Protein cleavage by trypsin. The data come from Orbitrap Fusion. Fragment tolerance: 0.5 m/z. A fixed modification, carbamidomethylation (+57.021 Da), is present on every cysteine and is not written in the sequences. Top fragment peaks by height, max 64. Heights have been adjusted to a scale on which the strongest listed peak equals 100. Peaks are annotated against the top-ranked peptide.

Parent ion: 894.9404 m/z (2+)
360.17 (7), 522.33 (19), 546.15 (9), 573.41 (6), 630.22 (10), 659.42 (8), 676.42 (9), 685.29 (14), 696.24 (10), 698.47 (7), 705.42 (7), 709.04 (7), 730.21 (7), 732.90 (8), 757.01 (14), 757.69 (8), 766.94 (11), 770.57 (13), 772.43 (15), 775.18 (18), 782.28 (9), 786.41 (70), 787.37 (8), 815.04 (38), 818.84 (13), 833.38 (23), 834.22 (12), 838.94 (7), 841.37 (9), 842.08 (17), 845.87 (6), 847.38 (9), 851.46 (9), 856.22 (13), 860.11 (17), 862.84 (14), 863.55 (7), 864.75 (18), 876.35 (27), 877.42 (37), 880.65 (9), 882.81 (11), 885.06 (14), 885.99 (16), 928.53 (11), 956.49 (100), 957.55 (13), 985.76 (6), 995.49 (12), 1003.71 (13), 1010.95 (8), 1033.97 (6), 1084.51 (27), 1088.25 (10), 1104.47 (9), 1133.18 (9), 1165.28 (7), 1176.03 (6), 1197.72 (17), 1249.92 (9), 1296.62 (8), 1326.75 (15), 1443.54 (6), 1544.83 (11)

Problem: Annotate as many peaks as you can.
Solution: 522.33 [y4] | 685.29 [y5] | 705.42 [b6] | 786.41 [y6] | 787.37 [y6 isotope] | 833.38 [b7] | 834.22 [b7 isotope] | 885.99 [precursor-H2O²⁺] | 956.49 [y8] | 957.55 [y8 isotope] | 985.76 [b9-H2O] | 1003.71 [b9] | 1084.51 [y9] | 1104.47 [b10] | 1197.72 [y10] | 1326.75 [y11]

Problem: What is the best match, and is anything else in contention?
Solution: LSFDELQGLTYM(ox)EVK (99%)

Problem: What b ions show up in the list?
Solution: b6, b7, b9 and b10.

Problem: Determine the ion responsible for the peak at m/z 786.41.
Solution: That's y6 at m/z 786.41, in other words the last 6 residues (TYMEVK), charge 1+.

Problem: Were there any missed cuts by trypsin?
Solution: No, none.